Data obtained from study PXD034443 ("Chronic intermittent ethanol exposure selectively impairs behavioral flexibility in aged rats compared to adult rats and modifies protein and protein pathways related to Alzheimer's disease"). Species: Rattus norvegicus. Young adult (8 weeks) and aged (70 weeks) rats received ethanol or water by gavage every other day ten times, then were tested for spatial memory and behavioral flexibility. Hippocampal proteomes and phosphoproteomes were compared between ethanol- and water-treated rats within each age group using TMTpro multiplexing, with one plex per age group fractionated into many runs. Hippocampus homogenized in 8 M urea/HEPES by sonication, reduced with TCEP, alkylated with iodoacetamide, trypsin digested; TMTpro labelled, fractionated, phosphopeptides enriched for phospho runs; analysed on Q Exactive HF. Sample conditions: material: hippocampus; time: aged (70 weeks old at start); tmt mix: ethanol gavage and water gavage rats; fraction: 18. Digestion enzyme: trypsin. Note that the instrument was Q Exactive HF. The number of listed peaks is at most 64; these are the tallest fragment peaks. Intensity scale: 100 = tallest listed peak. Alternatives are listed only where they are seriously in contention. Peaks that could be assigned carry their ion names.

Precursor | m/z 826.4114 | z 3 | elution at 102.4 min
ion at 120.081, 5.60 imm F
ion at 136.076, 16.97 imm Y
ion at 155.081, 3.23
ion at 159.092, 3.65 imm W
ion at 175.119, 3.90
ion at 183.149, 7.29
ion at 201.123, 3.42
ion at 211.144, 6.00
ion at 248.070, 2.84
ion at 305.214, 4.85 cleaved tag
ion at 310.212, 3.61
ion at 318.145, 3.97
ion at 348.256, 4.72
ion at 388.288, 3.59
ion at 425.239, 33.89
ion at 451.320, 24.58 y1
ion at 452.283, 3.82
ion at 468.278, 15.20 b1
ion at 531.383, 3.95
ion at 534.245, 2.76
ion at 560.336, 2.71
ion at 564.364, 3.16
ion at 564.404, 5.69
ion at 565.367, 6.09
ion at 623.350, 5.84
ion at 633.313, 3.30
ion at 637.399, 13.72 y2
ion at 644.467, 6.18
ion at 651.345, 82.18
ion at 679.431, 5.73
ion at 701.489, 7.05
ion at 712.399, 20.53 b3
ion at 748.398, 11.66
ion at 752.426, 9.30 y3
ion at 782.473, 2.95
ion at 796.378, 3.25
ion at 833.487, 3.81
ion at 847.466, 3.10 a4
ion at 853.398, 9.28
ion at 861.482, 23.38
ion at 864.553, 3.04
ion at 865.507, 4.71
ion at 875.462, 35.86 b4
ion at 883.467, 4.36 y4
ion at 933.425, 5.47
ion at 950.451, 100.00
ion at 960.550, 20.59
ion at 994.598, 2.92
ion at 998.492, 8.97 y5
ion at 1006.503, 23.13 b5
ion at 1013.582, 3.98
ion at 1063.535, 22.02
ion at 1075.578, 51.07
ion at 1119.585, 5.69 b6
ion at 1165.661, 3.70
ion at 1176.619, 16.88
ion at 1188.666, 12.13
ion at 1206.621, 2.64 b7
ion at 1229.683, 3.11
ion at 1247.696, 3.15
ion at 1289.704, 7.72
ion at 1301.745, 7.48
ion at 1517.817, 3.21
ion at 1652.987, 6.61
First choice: (tmtpro)-YPFYMLSC(cam)IDMDWK(tmtpro)
Confidence: secure
Molecular formula: C103[13C]14H171N19[15N]4O29S3
Theoretical neutral mass: 2476.2126 Da
Error: -0.1 ppm
Intensity explained: 27%
Backbone bonds with an ion: 11 of 13
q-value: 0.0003
Protein: Very-long-chain (3R)-3-hydroxyacyl-CoA dehydratase (Hacd3, A6J5D7)
Location: 259-272
Organism: Rattus norvegicus
Measured neutral mass: 2476.212 Da
Stretches of unproven order: P2-F3, C8-I9